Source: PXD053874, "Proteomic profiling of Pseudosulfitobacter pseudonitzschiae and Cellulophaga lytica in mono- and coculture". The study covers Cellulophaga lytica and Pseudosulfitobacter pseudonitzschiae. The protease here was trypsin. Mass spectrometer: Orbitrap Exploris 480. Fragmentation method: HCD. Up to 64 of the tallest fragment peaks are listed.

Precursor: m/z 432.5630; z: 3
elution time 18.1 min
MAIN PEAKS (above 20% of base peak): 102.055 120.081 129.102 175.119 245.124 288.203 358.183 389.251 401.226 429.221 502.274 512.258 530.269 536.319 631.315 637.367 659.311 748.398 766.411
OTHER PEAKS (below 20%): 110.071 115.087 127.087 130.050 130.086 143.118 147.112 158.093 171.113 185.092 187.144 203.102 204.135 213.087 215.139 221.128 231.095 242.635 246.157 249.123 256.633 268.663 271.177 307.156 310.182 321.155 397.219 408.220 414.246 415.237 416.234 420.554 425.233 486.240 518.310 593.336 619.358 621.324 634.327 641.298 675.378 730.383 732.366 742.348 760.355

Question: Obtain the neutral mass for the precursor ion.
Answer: It comes to 1294.667 Da, via (m/z − 1.00728) × 3.

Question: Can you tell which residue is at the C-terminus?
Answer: Arginine, i.e. R.

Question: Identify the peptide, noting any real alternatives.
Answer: RGSGATETFTIR
Conf.: 0.99
Alternative assignments: none close

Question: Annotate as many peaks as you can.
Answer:
637.367 y(5)+
120.081 immonium F
429.221 b(5)+
389.251 y(3)+
536.319 y(4)+
659.311 b(7)+
512.258 b(6)-H2O+
175.119 y(1)+
530.269 b(6)+
102.055 immonium E
358.183 b(4)+
401.226 a(5)+
748.398 y(6)-H2O+
766.411 y(6)+
631.315 a(7)+
502.274 a(6)+
288.203 y(2)+
221.128 internal TF-CO
742.348 b(8)-H2O+
256.633 b(6)-H2O++
203.102 internal TE-CO
158.093 y(1)-NH3+
760.355 b(8)+
321.155 b(7)-H2O++
619.358 y(5)-H2O+
231.095 internal TE
213.087 internal TE-H2O
641.298 b(7)-H2O+
249.123 internal TF
518.310 y(4)-H2O+
268.663 y(4)++
271.177 y(2)-NH3+
310.182 y(5)-H2O++
187.144 internal TI-CO
732.366 a(8)+
215.139 internal TI